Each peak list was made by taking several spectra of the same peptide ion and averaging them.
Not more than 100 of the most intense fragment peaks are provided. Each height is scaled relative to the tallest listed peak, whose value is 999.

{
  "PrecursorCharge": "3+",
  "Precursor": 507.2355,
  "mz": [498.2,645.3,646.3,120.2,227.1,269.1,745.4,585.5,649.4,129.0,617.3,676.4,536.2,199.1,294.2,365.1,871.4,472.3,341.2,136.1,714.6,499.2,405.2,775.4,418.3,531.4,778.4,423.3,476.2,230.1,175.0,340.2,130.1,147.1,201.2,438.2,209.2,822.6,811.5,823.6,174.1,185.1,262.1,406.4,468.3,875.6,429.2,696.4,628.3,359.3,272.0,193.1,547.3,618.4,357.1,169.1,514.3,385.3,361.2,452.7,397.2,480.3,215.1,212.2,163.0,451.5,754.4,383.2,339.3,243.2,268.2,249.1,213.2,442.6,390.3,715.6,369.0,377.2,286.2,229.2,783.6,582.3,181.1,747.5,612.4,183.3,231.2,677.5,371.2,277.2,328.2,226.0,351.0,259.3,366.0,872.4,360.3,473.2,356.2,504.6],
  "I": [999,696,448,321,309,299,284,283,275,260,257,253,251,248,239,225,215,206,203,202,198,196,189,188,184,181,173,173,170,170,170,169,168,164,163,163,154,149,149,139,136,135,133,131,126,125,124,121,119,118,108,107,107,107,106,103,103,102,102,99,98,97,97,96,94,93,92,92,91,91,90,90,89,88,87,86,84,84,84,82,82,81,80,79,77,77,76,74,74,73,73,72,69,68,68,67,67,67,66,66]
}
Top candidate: HMNDFPELIEM[+15.9949]K
Confidence in the match: 0.99
Also possible: none
Elemental formula: C66H102N16O21S2
Intensity explained: 30%
Cleavages seen: 10 of 11
Ions assigned: 120.2 imm F, 147.1 y_1, 269.1 b_2, 277.2 y_2-NH3, 294.2 y_2, 383.2 b_3, 405.2 y_3-H2O, 423.3 y_3, 438.2 y_7++, 498.2 b_4, 499.2 b_4 M+1, 536.2 y_4, 628.3 b_5-NH3, 645.3 b_5, 649.4 y_5, 778.4 y_6, 871.4 b_7, 872.4 b_7 M+1

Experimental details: Biological source: Zea mays. These are HCD spectra. The fragment scans are low resolution (about ±0.5 m/z).